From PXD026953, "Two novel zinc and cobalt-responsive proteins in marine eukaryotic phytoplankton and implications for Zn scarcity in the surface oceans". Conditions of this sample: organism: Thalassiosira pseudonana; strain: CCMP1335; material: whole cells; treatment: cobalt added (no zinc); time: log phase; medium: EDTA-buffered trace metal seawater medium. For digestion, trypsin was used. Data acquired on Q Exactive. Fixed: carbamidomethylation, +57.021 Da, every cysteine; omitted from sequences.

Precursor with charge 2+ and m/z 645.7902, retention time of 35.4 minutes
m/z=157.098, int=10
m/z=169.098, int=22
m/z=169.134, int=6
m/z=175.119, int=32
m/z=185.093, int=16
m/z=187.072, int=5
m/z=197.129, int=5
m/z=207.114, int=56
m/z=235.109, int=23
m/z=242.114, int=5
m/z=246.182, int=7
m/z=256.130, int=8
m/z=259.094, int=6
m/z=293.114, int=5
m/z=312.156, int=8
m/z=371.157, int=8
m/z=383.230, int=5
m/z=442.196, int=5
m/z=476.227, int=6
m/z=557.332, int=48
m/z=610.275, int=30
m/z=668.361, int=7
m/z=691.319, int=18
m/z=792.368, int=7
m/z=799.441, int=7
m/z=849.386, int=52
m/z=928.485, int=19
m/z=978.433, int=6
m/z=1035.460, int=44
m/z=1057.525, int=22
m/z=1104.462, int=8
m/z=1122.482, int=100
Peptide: APSGEGTNTWDR
Probability: 99%
Mods: none
Calculated monoisotopic mass: 1289.5636 Da
Precursor mass error: +1.7 ppm
Cleavages seen: 9 of 11
Observed mass: 1289.566 Da
Residues whose order the peaks leave open: N8-T9, W10-D11
Assigned peaks:
m/z=157.098, int=10, ion=int(PS-28)
m/z=169.098, int=22, ion=b2
m/z=169.134, int=6, ion=unassigned
m/z=175.119, int=32, ion=y1
m/z=185.093, int=16, ion=int(PS)
m/z=187.072, int=5, ion=int(GE)
m/z=197.129, int=5, ion=unassigned
m/z=207.114, int=56, ion=unassigned
m/z=235.109, int=23, ion=unassigned
m/z=242.114, int=5, ion=int(PSG)
m/z=246.182, int=7, ion=unassigned
m/z=256.130, int=8, ion=b3
m/z=259.094, int=6, ion=unassigned
m/z=293.114, int=5, ion=unassigned
m/z=312.156, int=8, ion=unassigned
m/z=371.157, int=8, ion=int(PSGE)
m/z=383.230, int=5, ion=unassigned
m/z=442.196, int=5, ion=b5
m/z=476.227, int=6, ion=y3
m/z=557.332, int=48, ion=unassigned
m/z=610.275, int=30, ion=y11^2+
m/z=668.361, int=7, ion=unassigned
m/z=691.319, int=18, ion=y5
m/z=792.368, int=7, ion=y6
m/z=799.441, int=7, ion=unassigned
m/z=849.386, int=52, ion=y7
m/z=928.485, int=19, ion=unassigned
m/z=978.433, int=6, ion=y8
m/z=1035.460, int=44, ion=y9
m/z=1057.525, int=22, ion=unassigned
m/z=1104.462, int=8, ion=unassigned
m/z=1122.482, int=100, ion=y10